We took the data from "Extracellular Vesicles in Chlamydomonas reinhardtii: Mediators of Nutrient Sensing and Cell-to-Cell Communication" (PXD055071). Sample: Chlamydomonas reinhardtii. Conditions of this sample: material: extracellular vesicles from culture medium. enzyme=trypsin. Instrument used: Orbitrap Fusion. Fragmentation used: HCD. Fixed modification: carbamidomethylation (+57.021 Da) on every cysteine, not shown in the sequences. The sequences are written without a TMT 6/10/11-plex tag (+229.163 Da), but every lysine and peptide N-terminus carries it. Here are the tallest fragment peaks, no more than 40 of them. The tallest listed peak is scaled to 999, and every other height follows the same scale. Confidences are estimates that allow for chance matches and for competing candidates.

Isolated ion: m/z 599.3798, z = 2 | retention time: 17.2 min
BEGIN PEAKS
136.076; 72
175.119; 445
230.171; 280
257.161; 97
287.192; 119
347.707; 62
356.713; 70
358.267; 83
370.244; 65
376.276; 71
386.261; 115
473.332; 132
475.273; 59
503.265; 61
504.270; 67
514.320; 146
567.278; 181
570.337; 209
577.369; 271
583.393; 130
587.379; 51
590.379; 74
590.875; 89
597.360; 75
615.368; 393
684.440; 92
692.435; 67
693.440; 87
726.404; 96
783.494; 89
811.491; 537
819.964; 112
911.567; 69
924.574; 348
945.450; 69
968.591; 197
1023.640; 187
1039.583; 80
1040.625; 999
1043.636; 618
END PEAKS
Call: GVQTPVIVR, near certain
Chemical formula: C51[13C]4H97N14[15N]O14 | Theoretical neutral mass: 1196.7444 Da | Intensity explained: 47% | Precursor neutral mass: 1196.745 Da | Termini: one end was not made by the enzyme | Residues whose order the peaks leave open: P5-V6
Fragment matches: 175.119 is y1, 230.171 is tag ion, 257.161 is y2-17, 287.192 is b1, 358.267 is a2, 370.244 is y3-17, 386.261 is b2, 514.320 is b3, 583.393 is y5, 590.379 is prec-18(2+), 597.360 is b4-18, 615.368 is b4, 684.440 is y6, 783.494 is a6, 811.491 is b6, 911.567 is y8, 924.574 is b7, 1023.640 is b8